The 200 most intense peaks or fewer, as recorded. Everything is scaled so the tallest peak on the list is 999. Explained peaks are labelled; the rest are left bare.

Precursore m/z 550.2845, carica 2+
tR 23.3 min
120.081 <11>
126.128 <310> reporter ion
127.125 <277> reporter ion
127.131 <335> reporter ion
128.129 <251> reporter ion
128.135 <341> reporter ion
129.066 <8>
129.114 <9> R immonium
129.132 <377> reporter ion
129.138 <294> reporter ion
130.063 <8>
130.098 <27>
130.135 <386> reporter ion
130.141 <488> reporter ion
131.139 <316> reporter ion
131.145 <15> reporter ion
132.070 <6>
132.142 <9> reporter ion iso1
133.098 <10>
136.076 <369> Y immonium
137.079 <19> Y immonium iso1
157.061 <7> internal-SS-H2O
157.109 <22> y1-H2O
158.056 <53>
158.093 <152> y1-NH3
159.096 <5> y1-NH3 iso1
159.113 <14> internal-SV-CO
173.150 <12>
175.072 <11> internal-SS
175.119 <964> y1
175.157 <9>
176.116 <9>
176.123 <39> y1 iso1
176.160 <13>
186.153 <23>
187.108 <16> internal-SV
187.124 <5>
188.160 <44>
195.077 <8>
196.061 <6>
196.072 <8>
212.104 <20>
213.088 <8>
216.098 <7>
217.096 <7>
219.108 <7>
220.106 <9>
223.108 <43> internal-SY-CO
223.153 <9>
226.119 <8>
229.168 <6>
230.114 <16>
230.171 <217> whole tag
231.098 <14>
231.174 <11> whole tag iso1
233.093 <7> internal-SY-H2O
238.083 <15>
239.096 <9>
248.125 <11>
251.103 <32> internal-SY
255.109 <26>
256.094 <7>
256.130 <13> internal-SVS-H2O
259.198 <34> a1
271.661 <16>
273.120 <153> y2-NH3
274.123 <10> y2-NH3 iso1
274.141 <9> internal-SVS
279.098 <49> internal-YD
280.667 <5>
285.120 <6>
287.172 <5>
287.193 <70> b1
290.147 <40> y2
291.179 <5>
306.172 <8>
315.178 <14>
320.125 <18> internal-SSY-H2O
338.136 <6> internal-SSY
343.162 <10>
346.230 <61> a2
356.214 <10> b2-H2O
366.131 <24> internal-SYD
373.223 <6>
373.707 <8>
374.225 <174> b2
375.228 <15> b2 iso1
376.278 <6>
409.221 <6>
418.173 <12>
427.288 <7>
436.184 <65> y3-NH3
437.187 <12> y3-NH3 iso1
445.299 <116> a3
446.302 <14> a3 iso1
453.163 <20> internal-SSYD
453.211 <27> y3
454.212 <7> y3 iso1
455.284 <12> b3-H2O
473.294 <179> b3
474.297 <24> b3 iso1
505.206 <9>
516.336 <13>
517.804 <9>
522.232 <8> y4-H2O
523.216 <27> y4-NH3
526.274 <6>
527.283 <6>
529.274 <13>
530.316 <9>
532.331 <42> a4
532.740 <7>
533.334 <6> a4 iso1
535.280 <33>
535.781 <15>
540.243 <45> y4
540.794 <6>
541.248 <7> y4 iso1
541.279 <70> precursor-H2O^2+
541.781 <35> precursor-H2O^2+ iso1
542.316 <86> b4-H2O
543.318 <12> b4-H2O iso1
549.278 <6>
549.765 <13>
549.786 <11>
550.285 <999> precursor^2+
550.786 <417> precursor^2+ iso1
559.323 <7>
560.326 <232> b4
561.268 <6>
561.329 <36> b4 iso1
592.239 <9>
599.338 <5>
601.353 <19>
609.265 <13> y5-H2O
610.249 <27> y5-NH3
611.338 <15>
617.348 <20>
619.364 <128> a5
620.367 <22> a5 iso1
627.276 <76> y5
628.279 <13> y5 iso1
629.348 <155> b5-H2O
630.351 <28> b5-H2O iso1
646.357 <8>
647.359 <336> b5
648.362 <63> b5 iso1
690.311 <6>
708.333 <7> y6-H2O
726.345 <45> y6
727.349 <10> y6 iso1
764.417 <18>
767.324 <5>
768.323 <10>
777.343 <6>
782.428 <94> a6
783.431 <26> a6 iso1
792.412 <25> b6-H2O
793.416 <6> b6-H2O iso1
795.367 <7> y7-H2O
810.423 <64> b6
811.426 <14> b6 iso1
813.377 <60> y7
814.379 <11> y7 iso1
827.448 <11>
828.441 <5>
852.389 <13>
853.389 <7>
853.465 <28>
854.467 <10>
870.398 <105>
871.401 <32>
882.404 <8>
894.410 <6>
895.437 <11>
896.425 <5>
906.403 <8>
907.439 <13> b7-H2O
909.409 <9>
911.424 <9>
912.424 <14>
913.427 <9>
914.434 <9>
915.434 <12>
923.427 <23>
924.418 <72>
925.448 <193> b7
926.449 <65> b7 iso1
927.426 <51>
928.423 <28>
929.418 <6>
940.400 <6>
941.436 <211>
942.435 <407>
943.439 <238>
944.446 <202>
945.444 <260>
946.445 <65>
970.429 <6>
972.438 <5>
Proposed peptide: [+229.1629]-GSVSSYDR [near certain]
Modifications: a TMT 6/10/11-plex tag on the N-terminus; Mass error: +3.3 ppm; Intensity explained: 79%; Cleavages seen: 7 of 7; Protein: Protein kinase C and casein kinase substrate in neurons protein 1 (Pacsin1, Q61644); Residues: 342-349; Observed mass: 1098.554 Da; Order taken from the database: none

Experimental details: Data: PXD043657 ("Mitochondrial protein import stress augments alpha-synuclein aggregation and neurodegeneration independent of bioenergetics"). Species sampled: Mus musculus. The sample: material: spinal cord, Triton X-100 insoluble fraction; extract: 0.5% Triton X-100 insoluble fraction. The proteins were cleaved with trypsin. The mass spectrometer was Orbitrap Fusion Lumos.